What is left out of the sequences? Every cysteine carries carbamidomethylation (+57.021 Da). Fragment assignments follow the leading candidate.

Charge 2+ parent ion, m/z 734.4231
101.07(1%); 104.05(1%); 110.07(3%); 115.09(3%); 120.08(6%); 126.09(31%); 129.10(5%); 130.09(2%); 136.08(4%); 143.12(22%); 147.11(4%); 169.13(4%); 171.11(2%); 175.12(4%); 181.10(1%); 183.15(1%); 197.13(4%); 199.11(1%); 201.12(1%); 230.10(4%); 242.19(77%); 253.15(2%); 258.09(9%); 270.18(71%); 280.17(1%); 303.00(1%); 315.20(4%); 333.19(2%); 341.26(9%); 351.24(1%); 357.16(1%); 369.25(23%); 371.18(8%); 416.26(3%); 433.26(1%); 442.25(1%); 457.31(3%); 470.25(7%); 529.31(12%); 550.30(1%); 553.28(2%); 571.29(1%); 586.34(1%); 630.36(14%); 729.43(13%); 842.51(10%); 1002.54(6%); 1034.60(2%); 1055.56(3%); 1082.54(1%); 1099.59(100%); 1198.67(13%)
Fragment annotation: 175.12 y1; 333.19 y3; 529.31 y5; 630.36 y6; 729.43 y7; 842.51 y8; 1002.54 y9; 1099.59 y10; 550.30 y10^2; 1198.67 y11; 171.11 b1; 270.18 b2; 369.25 b3; 253.15 b2-17; 351.24 b3-18; 143.12 a1; 242.19 a2; 341.26 a3; 169.13 int(VP-28); 181.10 int(TP-18); 197.13 int(VP); 199.11 int(TP); 201.12 int(VT); 230.10 int(PC-28); 258.09 int(PC); 357.16 int(VPC); 371.18 int(PCL); 470.25 int(VPCL); 571.29 int(PCLVT)
Peptide call: (ac)-KVVPCLVTPVTGR - 0.98
Chemical formula: C65H114N18O18S
Theoretical neutral mass: 1466.8279 Da
Intensity explained: 83%
From protein: Filamin-B (FLNB, O75369)
Location: 987-999
Stretches of unproven order: P9-V10, T11-G12

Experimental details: Taxonomy: Homo sapiens. Sample conditions: material: cell line; strain: CAOV3. Protease used: trypsin. Fragmentation type: HCD.